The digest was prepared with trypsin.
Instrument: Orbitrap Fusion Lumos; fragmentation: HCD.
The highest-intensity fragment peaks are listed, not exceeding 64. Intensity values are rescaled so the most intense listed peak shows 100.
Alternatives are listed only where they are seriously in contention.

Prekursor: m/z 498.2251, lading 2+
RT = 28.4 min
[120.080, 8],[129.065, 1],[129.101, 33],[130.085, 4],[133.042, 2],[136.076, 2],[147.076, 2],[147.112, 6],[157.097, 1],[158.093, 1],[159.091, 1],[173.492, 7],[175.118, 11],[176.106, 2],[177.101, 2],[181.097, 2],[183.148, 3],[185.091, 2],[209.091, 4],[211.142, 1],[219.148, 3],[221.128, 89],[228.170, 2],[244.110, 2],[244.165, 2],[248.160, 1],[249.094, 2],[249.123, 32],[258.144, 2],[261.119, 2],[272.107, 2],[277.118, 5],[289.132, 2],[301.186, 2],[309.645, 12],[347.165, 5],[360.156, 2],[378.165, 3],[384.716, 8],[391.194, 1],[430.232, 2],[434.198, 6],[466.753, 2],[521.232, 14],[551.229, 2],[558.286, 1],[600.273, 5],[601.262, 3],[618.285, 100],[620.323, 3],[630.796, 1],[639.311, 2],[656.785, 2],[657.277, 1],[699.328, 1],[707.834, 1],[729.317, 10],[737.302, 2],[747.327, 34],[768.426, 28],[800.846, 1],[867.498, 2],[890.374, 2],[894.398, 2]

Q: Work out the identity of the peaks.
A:
y(6): 618.29
a(2): 221.13
y(7): 747.33
b(2): 249.12
y(5): 521.23
y(6)(2+): 309.65
y(1): 175.12
y(7)-H2O: 729.32
imm(F): 120.08
y(4): 434.20
y(3): 347.17
FE internal: 277.12
y(6)-H2O: 600.27
y(4)-NH3(2+): 209.09
b(3): 378.17
y(6)-NH3: 601.26
y(5)(2+): 261.12
PS internal: 185.09
y(8): 894.40
b(3)-H2O: 360.16
PS-CO internal: 157.10
y(1)-NH3: 158.09

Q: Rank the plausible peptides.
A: TFEPSSGDR
Estimated probability: 0.99

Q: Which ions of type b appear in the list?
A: b2 and b3.

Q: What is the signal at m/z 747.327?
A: The peak at m/z 747.327 belongs to y(7), i.e. the last 7 residues (EPSSGDR), charge 1+.

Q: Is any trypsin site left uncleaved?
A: Zero missed sites.